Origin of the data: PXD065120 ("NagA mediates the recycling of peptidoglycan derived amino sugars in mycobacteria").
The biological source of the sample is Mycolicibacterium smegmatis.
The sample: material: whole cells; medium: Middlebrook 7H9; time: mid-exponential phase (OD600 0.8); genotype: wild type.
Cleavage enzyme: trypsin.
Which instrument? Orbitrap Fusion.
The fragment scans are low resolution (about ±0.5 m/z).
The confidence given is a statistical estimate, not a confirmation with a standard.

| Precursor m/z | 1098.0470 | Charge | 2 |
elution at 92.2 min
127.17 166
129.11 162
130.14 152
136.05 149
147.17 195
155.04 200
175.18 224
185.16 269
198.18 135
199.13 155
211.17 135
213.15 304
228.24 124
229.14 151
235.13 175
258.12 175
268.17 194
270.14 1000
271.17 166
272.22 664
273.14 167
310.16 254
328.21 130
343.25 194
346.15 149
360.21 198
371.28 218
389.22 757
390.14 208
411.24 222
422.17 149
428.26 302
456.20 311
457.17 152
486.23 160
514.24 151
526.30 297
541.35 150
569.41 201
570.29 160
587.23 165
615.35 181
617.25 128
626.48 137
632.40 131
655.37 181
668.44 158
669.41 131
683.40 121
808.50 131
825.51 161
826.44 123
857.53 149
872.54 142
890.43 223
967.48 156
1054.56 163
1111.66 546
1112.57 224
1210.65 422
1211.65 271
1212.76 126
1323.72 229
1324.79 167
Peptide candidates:
1) GPDFPTSGLIVGTQGIEDTYK, probability 0.99
PTMs: none
Mass error: +0.0 ppm
Explained intensity: 48%
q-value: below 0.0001
Protein match: DNA gyrase subunit A (gyrA, P48354)
Species: Mycolicibacterium smegmatis
Observed mass: 2194.079 Da
Order not fixed by the main ion series: G1-P2, F4-P5, S7-L9, T13-Q14, G15-I16
Peak identities: b3 at 270.14; a4 at 389.22; y10 at 1111.66; y11 at 1210.65; y4 at 526.30; y11 isotope at 1211.65; y2 at 310.16; y12 at 1323.72; y10 isotope at 1112.57; y3 at 411.24; b2 at 155.04; y1 at 147.17; y5 at 655.37; b6 at 615.35; y12 isotope at 1324.79; a2 at 127.17; a6 at 587.23; y9 at 1054.56; y1-H2O at 129.11; y7 at 825.51; a5 at 486.23; b10-H2O at 967.48; b5 at 514.24; immonium Y at 136.05; b9 at 872.54